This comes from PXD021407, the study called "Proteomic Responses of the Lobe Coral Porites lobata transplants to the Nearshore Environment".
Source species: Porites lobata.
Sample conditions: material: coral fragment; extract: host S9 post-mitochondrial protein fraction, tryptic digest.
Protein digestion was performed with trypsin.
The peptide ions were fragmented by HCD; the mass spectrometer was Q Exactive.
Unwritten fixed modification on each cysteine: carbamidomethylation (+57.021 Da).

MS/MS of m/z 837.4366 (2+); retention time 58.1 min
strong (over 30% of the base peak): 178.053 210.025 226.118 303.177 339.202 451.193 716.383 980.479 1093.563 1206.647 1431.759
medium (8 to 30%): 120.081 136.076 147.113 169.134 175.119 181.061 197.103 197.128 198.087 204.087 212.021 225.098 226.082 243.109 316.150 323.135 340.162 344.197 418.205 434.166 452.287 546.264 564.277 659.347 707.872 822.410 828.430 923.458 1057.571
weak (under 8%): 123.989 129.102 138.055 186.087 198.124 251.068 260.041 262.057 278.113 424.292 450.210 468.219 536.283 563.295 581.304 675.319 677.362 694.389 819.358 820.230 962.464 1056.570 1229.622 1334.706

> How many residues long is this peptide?
14 residues.

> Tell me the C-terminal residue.
Arginine [R].

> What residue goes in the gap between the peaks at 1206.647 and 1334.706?
The observed gap, 128.059, agrees with the residue mass of glutamine (Q), 128.059.

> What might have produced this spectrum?
QNPQLLGTYLQDQR
How sure: high

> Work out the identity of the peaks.
y1+ +R (175.119), y2+ +Q (303.177), y3+ +D (418.205), y4+ +Q (546.264), y5+ +L (659.347), y6+ +Y (822.410), y7+ +T (923.458), y8+ +G (980.479), y9+ +L (1093.563), y10+ +L (1206.647), y11+ +Q (1334.706), y12+ +P (1431.759), y12++ (716.383), b2+ +QN (243.109), b3+ +P (340.162), b4+ +Q (468.219), b5+ +L (581.304), b6+ +L (694.389), y8-H2O+ (962.464), y12-NH3++ (707.872), b2-H2O+ (225.098), b2-NH3+ (226.082), b3-NH3+ (323.135), b4-H2O+ (450.210), b4-NH3+ (451.193), b5-H2O+ (563.295), b5-NH3+ (564.277), b6-NH3+ (677.362), prec-H2O++ (828.430), internal PQ-CO (198.124), internal PQ (226.118), internal PQL (339.202), internal PQLL (452.287), immonium Y (136.076)

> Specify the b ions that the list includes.
b2, b3, b4, b5 and b6.

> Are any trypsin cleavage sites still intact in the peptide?
Count: 0.

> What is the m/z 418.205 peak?
The m/z 418.205 peak is y3+, meaning the last 3 residues (DQR), charge 1+.

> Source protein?
STI1/HOP DP domain-containing protein (PLOB_00007525, A0ABN8QND7), residues 161 to 174.